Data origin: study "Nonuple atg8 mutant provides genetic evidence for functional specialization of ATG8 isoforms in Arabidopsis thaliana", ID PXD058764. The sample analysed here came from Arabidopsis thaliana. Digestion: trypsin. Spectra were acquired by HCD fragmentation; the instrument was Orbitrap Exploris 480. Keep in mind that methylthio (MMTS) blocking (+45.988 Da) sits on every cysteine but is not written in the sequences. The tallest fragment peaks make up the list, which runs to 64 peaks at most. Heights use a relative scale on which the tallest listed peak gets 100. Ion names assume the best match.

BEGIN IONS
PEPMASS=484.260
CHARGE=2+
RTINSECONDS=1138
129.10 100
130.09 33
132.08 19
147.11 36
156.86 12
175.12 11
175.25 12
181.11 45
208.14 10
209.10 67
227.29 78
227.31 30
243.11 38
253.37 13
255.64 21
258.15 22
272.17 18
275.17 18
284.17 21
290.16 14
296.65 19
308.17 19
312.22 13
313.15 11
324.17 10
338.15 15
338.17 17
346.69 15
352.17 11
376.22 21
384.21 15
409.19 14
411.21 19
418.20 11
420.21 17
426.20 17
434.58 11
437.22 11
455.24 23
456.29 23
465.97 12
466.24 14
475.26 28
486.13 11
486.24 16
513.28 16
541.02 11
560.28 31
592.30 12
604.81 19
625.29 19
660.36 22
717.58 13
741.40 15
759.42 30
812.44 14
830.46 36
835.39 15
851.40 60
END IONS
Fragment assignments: {"129.10": "y1-H2O", "130.09": "y1-NH3", "147.11": "y1", "181.11": "a2", "209.10": "b2", "258.15": "y2-NH3", "275.17": "y2", "290.16": "b3-H2O", "296.65": "b5^2+", "308.17": "b3", "338.17": "b6-H2O^2+", "376.22": "y3", "384.21": "internal VFH", "411.21": "b7^2+", "455.24": "b4", "475.26": "precursor-H2O^2+", "513.28": "y4", "592.30": "b5", "741.40": "y6-H2O", "759.42": "y6", "830.46": "y7"}
Interpretation: HAVFHTQK
Match confidence: 99%
Calculated mass: 966.5035 Da | Bond coverage: 7 of 7 | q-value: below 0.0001 | Neutral mass: 966.505 Da | Order not fixed by the main ion series: none